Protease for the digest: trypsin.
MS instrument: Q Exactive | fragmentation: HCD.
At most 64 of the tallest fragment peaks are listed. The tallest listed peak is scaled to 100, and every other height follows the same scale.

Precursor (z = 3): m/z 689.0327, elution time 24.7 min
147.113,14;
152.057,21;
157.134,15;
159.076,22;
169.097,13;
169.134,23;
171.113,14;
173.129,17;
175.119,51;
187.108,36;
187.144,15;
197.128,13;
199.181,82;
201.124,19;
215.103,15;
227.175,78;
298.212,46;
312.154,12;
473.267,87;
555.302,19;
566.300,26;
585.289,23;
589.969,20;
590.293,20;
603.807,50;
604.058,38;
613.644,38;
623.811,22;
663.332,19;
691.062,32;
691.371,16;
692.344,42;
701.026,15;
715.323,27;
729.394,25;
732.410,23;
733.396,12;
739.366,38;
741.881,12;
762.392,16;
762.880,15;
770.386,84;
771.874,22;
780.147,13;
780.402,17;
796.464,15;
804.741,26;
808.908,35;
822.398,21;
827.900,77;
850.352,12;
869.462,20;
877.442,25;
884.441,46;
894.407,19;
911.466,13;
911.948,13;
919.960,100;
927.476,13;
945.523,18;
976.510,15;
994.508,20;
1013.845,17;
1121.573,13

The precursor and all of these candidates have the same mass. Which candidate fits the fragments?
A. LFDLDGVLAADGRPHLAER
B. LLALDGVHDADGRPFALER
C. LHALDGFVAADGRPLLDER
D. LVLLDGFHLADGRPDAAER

Result: B, LLALDGVHDADGRPFALER. Match counts for b and y ions: 3 for A, 15 for B, 2 for C and 2 for D.

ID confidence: very strong, 99%
Peaks accounted for: 175.12 y1+, 732.41 y6+, 945.52 y8+, 473.27 y8++, 566.30 y10++, 623.81 y11++, 692.34 y12++, 741.88 y13++, 770.39 y14++, 827.90 y15++, 884.44 y16++, 919.96 y17++, 613.64 y17+++, 976.51 y18++, 227.18 b2+, 298.21 b3+, 780.40 b15-H2O++, 199.18 a2+